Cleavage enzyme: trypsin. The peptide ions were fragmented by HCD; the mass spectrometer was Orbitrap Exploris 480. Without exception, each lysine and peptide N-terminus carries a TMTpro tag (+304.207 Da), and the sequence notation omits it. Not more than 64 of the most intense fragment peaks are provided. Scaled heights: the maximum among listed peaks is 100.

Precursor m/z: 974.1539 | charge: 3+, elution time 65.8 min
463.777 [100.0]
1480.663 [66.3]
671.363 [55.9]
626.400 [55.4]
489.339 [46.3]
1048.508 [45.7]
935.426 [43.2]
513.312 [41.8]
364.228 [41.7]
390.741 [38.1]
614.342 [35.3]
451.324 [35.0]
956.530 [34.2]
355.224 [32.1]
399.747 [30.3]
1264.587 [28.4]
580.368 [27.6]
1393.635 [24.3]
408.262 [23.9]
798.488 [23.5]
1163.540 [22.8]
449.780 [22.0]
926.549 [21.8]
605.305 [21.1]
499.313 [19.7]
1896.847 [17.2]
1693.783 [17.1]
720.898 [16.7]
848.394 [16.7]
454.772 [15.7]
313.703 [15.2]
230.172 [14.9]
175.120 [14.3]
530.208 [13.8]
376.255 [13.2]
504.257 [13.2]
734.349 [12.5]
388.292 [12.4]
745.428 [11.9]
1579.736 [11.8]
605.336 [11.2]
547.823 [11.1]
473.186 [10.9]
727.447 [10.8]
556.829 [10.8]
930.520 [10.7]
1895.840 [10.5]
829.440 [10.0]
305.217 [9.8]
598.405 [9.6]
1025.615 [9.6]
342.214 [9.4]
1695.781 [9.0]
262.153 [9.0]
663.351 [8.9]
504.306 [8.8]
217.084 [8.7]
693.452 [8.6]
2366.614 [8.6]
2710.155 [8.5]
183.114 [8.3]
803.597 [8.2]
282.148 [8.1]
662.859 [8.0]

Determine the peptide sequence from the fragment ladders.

The precursor ion at m/z 974.1539 carries charge 3+, so its neutral mass is 2919.440 Da.

Reading from the C-terminal end, the y series starts at water plus a proton (19.018):
y1 175.120: +156.102 = R
y2 262.153: +87.033 = S
y4 504.257: +242.104 = maybe N + Q; order not shown
y5 605.305: +101.048 = T
y6 734.349: +129.044 = E
y7 848.394: +114.045 = N
y8 935.426: +87.032 = S
y9 1048.508: +113.082 = L/I
y10 1163.540: +115.032 = D
y11 1264.587: +101.047 = T
y12 1393.635: +129.048 = E
y13 1480.663: +87.028 = S
y14 1579.736: +99.073 = V
y15 1693.783: +114.047 = N
y17 1895.840: +202.057 = maybe D + S; order not shown
Last y ion to whole peptide (MH+): 1024.61 = an unresolved gap

b series (read from the N-terminus; start 1.007, a proton):
b1 376.255: +375.248 = A with the terminal +304.21
b2 489.339: +113.084 = L/I
b3 626.400: +137.061 = H
b4 727.447: +101.047 = T
b5 798.488: +71.041 = A
b6 926.549: +128.061 = Q
b7 1025.615: +99.066 = V

Combined: ALHTAQV<gap 202.057>NVSETDLSNET<gap 242.104>SR. These steps give only the mass of each gap. Each L may be isoleucine.

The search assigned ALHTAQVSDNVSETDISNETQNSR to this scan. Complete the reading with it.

SD accounts for the 202.057 gap (calc. 202.059).
QN accounts for the 242.104 gap (calc. 242.102).
Peptide mass: 2919.413 Da (calculated).

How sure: very high
What each peak is: 463.777 [b6^2], 1480.663 [y13], 671.363 [b10^2], 626.400 [b3], 489.339 [b2], 1048.508 [y9], 935.426 [y8], 513.312 [b7^2], 364.228 [b4^2], 390.741 [b5-H2O^2], 614.342 [b9^2], 355.224 [b4-H2O^2], 399.747 [b5^2], 1264.587 [y11], 1393.635 [y12], 798.488 [b5], 1163.540 [y10], 926.549 [b6], 605.305 [y5], 1896.847 [y17 13C], 1693.783 [y15], 720.898 [b11^2], 848.394 [y7], 454.772 [b6-H2O^2], 313.703 [b3^2], 175.120 [y1], 376.255 [b1], 504.257 [y4], 734.349 [y6], 1579.736 [y14], 605.336 [b9-H2O^2], 547.823 [b8-H2O^2], 727.447 [b4], 556.829 [b8^2], 1895.840 [y17], 305.217 [intact tag], 598.405 [a3], 1025.615 [b7], 262.153 [y2], 504.306 [b7-H2O^2], 217.084 [internal SE]